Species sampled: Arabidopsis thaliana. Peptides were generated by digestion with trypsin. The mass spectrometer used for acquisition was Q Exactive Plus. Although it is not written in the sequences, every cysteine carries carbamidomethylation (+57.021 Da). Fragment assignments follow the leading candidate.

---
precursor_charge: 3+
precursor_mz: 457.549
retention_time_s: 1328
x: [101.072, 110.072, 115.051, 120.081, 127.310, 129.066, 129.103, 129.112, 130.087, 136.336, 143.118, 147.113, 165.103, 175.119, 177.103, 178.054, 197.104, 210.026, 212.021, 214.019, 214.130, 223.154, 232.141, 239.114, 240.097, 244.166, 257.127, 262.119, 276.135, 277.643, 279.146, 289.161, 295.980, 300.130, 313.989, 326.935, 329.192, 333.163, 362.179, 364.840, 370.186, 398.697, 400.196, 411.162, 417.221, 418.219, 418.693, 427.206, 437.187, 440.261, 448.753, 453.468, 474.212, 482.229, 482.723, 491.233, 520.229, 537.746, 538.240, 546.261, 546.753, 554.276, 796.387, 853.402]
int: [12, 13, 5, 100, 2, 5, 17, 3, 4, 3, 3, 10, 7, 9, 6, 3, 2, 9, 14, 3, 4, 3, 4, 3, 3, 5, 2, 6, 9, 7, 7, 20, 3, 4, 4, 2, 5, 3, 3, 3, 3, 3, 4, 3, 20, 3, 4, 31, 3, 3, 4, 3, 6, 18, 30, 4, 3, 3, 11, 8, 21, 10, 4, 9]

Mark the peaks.
175.119 y1 +R; 232.141 y2 +G; 289.161 y3 +G; 417.221 y4 +Q; 554.276 y5 +H; 277.643 y5 2+; 370.186 y7 2+ +GQ; 796.387 y8 +G; 398.697 y8 2+; 853.402 y9 +G; 427.206 y9 2+; 491.233 y10 2+ +Q; 115.051 b2 +GG; 262.119 b3 +F; 214.130 y2-H2O; 400.196 y4-NH3; 333.163 y6-NH3 2+; 418.693 y9-NH3 2+; 482.723 y10-NH3 2+; 546.753 y11-NH3 2+; 257.127 internal QQ; 276.135 internal FQ; 300.130 internal QGGG; 101.072 immonium Q; 110.072 immonium H; 120.081 immonium F; 129.112 immonium R

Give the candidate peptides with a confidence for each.
GGFQQGGGQHQGGR
ID confidence: 0.99